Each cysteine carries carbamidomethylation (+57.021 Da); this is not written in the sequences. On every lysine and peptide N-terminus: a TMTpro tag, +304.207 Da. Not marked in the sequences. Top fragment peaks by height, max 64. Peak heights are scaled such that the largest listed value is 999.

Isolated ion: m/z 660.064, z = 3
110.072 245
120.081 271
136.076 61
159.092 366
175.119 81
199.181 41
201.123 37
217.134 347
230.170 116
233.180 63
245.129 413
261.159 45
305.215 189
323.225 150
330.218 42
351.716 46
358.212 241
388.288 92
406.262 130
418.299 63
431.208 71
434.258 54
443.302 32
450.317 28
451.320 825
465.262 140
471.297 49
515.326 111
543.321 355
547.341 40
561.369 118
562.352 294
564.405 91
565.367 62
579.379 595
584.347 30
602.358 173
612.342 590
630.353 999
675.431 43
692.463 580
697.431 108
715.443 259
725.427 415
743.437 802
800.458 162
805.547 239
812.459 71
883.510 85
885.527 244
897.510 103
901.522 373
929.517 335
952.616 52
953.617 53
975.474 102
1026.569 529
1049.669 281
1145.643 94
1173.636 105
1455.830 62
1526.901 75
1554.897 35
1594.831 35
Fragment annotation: 451.320 is y1+ +K | 579.379 is y2+ +Q | 692.463 is y3+ +L | 805.547 is y4+ +L | 952.616 is y5+ +F | 1049.669 is y6+ +P | 406.262 is b1+ +T | 543.321 is b2+ +H | 630.353 is b3+ +S | 743.437 is b4+ +L | 929.517 is b5+ +W | 465.262 is b5++ | 1026.569 is b6+ +P | 1173.636 is b7+ +F | 561.369 is y2-H2O+ | 562.352 is y2-NH3+ | 675.431 is y3-NH3+ | 612.342 is b3-H2O+ | 725.427 is b4-H2O+ | 515.326 is a2+ | 602.358 is a3+ | 715.443 is a4+ | 901.522 is a5+ | 1145.643 is a7+ | 201.123 is int(SL) | 217.134 is int(PF-CO) | 245.129 is int(PF) | 261.159 is int(FL) | 358.212 is int(PFL) | 431.208 is int(WPF) | 471.297 is int(PFLL) | 110.072 is immonium H | 120.081 is immonium F | 159.092 is immonium W | 305.215 is cleaved tag | 953.617 is y5+ 13C
Hits:
1. THSLWPFLLQK	99%
Mods: only the fixed ones; Elemental formula: C83[13C]14H150N18[15N]4O21; Share of listed intensity explained: 83%; Backbone bonds with an ion: 10 of 10; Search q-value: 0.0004; Source protein: Myotubularin-related protein 8 (MTMR8, A0A9F2NVA1); Residues: 456-466; Protein's organism: Python bivittatus; Observed mass: 1977.170 Da

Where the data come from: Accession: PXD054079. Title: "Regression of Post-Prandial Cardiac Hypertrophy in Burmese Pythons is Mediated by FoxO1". The sample under study is from Python bivittatus. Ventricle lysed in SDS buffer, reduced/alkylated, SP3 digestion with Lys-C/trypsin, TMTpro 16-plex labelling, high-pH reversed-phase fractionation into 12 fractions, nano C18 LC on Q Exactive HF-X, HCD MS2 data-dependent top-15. Sample details: material: heart ventricle tissue; mixed: pooled feeding timepoints (TMT multiplex). The enzyme used for digestion was trypsin. Which instrument? Q Exactive HF-X. Fragment m/z values are singly charged equivalents where a charge could be assigned, and as recorded otherwise.